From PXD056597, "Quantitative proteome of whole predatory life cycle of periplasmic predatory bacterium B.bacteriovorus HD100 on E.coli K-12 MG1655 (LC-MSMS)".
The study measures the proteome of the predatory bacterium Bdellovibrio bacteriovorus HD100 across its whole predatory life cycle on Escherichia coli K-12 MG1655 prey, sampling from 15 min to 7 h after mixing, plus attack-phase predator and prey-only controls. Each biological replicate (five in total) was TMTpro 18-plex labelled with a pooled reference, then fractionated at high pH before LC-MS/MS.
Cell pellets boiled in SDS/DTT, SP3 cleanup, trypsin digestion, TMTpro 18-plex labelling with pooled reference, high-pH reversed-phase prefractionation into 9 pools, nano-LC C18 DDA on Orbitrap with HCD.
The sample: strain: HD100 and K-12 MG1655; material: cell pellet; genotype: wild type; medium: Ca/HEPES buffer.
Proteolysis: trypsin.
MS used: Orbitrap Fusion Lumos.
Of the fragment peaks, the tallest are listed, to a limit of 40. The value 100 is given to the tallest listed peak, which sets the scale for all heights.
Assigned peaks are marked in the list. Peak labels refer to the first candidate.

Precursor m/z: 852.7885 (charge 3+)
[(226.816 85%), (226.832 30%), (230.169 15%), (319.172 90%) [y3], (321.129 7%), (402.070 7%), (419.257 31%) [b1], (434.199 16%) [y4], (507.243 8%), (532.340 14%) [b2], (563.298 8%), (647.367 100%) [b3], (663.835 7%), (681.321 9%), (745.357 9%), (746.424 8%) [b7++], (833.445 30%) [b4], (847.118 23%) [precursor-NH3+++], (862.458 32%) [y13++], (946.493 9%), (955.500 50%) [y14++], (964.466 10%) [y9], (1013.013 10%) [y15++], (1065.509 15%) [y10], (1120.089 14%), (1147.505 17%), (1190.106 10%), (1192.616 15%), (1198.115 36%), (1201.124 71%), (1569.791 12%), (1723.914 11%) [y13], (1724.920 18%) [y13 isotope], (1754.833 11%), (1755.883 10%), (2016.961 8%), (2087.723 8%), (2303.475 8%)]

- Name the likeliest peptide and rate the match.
  1) [TMTpro]-NIDWPK[TMTpro]ETSTQTIDSGR (prob. 0.99)

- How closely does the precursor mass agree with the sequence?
  Error -1.6 ppm vs. calculated m/z 852.7898.